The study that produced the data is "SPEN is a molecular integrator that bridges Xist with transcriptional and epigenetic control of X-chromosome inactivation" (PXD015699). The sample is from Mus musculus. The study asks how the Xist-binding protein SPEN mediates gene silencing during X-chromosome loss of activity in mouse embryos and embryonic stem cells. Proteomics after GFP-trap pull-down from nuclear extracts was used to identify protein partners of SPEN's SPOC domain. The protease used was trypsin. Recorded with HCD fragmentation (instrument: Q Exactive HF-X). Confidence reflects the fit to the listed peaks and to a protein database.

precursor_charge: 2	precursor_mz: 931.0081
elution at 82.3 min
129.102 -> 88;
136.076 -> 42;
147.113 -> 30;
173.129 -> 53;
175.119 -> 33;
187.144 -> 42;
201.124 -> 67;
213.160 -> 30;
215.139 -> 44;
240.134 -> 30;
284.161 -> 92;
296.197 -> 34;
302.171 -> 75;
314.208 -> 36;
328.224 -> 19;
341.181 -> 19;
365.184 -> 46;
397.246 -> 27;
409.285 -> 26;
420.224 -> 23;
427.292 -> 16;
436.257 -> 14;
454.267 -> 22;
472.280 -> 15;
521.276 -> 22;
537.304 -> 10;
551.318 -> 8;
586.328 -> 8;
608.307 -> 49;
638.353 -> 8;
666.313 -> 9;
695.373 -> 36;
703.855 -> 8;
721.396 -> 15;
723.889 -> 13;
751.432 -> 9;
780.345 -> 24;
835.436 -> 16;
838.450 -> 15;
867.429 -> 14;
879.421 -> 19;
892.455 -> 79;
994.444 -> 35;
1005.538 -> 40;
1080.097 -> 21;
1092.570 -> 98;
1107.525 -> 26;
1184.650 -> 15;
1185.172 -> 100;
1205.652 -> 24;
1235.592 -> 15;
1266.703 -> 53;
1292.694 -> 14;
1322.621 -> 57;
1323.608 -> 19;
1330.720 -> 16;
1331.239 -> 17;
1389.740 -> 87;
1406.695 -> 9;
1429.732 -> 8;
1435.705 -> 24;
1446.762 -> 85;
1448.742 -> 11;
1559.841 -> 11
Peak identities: 147.113: y1 +K, 365.184: y3 +SM, 521.276: y5 +GV, 608.307: y6 +S, 721.396: y7 +I, 835.436: y8 +N, 892.455: y9 +G, 1005.538: y10 +L, 1092.570: y11 +S, 1205.652: y12 +L, 1292.694: y13 +S, 1389.740: y14 +P, 695.373: y14^2, 1446.762: y15 +G, 723.889: y15^2, 1559.841: y16 +L, 201.124: b2 +SL, 302.171: b3 +T, 472.280: b5 +LG, 129.102: y1-H2O, 1429.732: y15-NH3, 284.161: b3-H2O, 397.246: b4-H2O, 454.267: b5-H2O, 551.318: b6-H2O, 638.353: b7-H2O, 751.432: b8-H2O, 173.129: a2, 187.144: internal LT-CO, 215.139: internal LT, 328.224: internal LTL
Best candidate: SLTLGPSLSLGNISGVSMK
Conf.: very strong, 99%
Calculated mass: 1860.0026 Da
Precursor mass error: -0.5 ppm
Intensity explained: 60%
Bonds covered: 15 of 18
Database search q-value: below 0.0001
Likely also present: VLTLLSQIDVNNEFEK (2+), giving 213.160: b2, 314.208: b3, 427.292: b4, 666.313: y5, 879.421: y7, 994.444: y8, 1107.525: y9, 1235.592: y10, 1322.621: y11, 1435.705: y12